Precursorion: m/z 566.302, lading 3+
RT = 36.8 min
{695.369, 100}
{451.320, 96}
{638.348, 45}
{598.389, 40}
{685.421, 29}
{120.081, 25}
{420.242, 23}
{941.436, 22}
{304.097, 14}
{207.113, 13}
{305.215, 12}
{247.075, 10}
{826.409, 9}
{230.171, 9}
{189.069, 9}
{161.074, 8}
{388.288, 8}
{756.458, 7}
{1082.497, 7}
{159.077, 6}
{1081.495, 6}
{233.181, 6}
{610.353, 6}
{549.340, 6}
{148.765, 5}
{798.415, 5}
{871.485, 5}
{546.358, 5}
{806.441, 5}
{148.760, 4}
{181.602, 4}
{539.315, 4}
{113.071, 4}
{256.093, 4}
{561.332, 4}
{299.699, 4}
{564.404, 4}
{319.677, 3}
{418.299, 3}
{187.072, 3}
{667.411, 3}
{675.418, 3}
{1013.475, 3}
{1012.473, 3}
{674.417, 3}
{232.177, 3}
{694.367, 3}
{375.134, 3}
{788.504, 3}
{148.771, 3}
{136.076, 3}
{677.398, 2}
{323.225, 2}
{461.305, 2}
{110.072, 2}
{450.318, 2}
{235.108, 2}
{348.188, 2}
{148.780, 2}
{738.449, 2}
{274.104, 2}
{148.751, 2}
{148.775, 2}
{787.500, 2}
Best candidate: [TMTpro]-DFAGMDASFK[TMTpro] - near certain
Modified residues: a TMTpro tag on the N-terminus and a TMTpro tag on K10
Calculated mass: 1695.8787 Da
Bond coverage: 8 of 9
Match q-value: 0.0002
Protein match: WD repeat-containing protein 70 (Wdr70, Q3TWF6)
Location: 213-222
Species: Mus musculus
Residues the ladder does not order: F2-A3
Assigned peaks: y1 = 451.320, y2 = 598.389, y2^2 = 299.699, y3 = 685.421, y4 = 756.458, y5 = 871.485, b1 = 420.242, b3 = 638.348, b4 = 695.369, b5 = 826.409, b6 = 941.436, b7 = 1012.473, y3-H2O = 667.411, y4-H2O = 738.449, b8-H2O = 1081.495, a2 = 539.315, a3 = 610.353, a5 = 798.415, internal AS = 159.077, internal GM-CO = 161.074, internal DA = 187.072, internal GM = 189.069, internal SF-CO = 207.113, internal SF = 235.108, internal MD = 247.075, internal DAS-H2O = 256.093, internal DAS = 274.104, internal GMD = 304.097, internal AGMD = 375.134, Imm-F = 120.081, whole tag = 305.215, b7 iso1 = 1013.475, b8-H2O iso1 = 1082.497

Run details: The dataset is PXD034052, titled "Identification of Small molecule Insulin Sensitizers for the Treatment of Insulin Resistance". In terms of species, the sample is from Mus musculus. The study develops a luminescence-based high-throughput assay for GLUT4 translocation and identifies a small-molecule insulin sensitizer that acts through Unc119 proteins, independently of PPAR. Proteomics samples were TMTpro 16-plex labelled, pooled and fractionated, so each run holds a mix of conditions. Sample details: multiplex: pooled TMTpro-16plex channels of mixed experimental conditions. The protease here was trypsin. Fragmentation was carried out by HCD, with Orbitrap Eclipse as the instrument.